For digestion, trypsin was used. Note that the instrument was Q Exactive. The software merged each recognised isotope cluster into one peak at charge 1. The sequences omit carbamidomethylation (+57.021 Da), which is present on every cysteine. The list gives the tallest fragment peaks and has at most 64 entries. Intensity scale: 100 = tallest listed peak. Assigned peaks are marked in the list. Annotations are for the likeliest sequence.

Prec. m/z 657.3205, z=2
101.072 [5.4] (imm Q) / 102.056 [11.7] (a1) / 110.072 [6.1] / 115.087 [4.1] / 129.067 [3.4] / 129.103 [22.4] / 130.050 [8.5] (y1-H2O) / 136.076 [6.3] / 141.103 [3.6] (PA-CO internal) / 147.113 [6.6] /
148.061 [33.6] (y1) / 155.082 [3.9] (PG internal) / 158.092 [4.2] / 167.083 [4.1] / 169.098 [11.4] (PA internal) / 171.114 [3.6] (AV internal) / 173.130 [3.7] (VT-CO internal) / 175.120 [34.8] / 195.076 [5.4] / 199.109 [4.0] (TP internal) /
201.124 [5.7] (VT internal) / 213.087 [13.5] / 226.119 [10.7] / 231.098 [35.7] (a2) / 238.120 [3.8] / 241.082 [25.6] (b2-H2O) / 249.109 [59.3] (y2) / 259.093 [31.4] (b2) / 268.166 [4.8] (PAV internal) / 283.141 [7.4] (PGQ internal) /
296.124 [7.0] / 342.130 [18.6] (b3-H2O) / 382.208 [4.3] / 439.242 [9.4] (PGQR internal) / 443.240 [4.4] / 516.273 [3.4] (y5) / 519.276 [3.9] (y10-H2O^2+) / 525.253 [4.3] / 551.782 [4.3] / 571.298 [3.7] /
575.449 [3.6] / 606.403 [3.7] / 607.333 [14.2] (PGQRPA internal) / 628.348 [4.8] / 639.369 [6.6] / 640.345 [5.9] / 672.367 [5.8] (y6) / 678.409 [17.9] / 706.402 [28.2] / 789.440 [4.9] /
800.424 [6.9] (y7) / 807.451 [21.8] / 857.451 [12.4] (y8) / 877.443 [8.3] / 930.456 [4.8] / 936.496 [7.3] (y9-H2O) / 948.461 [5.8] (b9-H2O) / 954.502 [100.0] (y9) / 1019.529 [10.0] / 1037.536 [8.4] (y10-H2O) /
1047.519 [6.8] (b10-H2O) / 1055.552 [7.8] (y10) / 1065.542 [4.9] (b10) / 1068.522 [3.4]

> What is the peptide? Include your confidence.
#1 EETPGQRPAVTE (prob. 0.99)

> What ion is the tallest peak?
m/z 954.502 corresponds to y9, i.e. the last 9 residues (PGQRPAVTE), charge 1+.

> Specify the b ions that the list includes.
b2 and b10.

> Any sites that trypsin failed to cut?
None were missed.